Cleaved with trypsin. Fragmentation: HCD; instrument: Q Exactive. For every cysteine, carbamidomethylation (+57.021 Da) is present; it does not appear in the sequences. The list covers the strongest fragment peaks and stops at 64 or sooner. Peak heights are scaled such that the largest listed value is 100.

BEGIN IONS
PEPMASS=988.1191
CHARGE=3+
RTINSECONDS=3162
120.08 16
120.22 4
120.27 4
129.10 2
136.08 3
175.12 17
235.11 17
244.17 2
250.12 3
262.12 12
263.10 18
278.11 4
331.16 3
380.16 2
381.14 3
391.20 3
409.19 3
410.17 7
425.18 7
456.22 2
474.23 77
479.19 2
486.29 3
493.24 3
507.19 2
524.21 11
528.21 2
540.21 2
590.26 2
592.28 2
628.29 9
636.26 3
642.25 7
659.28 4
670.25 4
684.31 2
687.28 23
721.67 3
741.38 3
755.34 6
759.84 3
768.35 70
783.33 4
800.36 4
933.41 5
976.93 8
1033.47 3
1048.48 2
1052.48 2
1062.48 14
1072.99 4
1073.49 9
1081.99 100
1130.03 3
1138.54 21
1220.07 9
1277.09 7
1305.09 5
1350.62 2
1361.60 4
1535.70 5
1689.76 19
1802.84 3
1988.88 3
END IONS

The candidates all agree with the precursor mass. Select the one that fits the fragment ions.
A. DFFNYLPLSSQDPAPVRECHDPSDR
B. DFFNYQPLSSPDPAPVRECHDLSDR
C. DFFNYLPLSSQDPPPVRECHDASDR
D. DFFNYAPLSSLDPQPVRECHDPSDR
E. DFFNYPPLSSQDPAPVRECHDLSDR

A

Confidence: 99%
Annotated peaks:
m/z 120.08: immonium F
m/z 136.08: immonium Y
m/z 175.12: y1
m/z 235.11: a2
m/z 250.12: int NY-CO
m/z 262.12: int FN
m/z 263.10: b2
m/z 278.11: int NY
m/z 391.20: int NYL
m/z 409.19: int FFN
m/z 410.17: b3
m/z 425.18: int FNY
m/z 456.22: y4-H2O
m/z 474.23: y4
m/z 507.19: b4-NH3
m/z 524.21: b4
m/z 628.29: int PLSSQD
m/z 659.28: a5
m/z 670.25: b5-NH3
m/z 684.31: y11^2
m/z 687.28: b5
m/z 759.84: y13-NH3^2
m/z 768.35: y13^2
m/z 783.33: b6-NH3
m/z 800.36: b6
m/z 933.41: y16^2
m/z 976.93: y17^2
m/z 1033.47: y18^2
m/z 1072.99: y19-H2O^2
m/z 1073.49: y19-NH3^2
m/z 1081.99: y19^2
m/z 1130.03: y20-NH3^2
m/z 1138.54: y20^2
m/z 1220.07: y21^2
m/z 1277.09: y22^2
m/z 1350.62: y23^2
m/z 1535.70: y13